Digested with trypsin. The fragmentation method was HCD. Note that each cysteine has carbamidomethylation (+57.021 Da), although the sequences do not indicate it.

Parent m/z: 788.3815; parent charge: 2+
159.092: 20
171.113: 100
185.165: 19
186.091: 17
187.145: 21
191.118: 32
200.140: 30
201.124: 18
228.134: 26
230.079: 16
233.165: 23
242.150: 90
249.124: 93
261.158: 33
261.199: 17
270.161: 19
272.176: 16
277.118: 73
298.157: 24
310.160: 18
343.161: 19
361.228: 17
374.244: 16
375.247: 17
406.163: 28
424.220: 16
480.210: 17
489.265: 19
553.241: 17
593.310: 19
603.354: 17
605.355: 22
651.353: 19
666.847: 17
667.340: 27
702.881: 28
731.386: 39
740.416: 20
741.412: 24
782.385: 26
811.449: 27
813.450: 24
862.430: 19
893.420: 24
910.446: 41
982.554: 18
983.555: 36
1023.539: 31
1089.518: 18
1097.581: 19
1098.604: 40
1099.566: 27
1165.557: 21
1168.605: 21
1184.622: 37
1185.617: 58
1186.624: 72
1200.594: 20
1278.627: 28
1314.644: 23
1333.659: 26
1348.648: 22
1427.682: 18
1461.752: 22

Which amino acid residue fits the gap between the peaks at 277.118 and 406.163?
The interval measures 129.045 and matches glutamate (E), residue mass 129.043.

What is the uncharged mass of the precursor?
1574.748 Da, where the mass equals 2 times (m/z − 1.00728).

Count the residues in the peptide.
It contains 12 residues.

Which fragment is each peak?
261.158 [y2] | 424.220 [y3] | 651.353 [y5] | 782.385 [y6] | 910.446 [y7] | 1023.539 [y8] | 277.118 [b2] | 406.163 [b3] | 893.420 [y7-NH3] | 249.124 [a2]

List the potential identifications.
FEEFIQMNIYNK
Chance of being right: 99%

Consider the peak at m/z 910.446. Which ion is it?
At m/z 910.446: y7, corresponding to the last 7 residues (QMNIYNK), charge 1+.